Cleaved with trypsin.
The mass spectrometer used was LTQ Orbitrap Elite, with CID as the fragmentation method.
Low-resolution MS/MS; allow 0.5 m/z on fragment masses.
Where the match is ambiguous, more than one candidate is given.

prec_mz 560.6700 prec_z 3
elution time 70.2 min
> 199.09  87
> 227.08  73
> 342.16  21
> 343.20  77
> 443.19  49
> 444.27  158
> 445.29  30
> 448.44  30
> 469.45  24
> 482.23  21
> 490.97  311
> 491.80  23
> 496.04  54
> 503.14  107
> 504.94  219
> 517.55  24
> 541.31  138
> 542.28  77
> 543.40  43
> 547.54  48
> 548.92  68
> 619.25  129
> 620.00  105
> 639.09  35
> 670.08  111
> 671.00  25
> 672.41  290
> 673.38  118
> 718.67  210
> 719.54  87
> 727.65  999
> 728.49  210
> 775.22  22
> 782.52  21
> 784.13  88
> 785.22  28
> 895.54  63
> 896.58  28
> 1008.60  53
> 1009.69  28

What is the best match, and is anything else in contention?
LLDTPIKNLLDTPVK
How sure: 99%

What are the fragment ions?
  199.09 a(2)
  227.08 b(2)
  342.16 b(3)
  343.20 y(3)
  443.19 b(4)
  444.27 y(4)
  445.29 y(4) isotope
  448.44 b(8)++
  504.94 b(9)++
  541.31 y(5)-H2O
  619.25 y(11)++ or b(11)++
  670.08 y(12)++
  672.41 y(6)
  673.38 y(6) isotope
  727.65 y(13)++
  784.13 y(14)++
  895.54 b(8)
  896.58 b(8) isotope
  1008.60 b(9)
  1009.69 b(9) isotope

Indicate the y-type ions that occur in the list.
y3, y4, y6, y12, y13 and y14.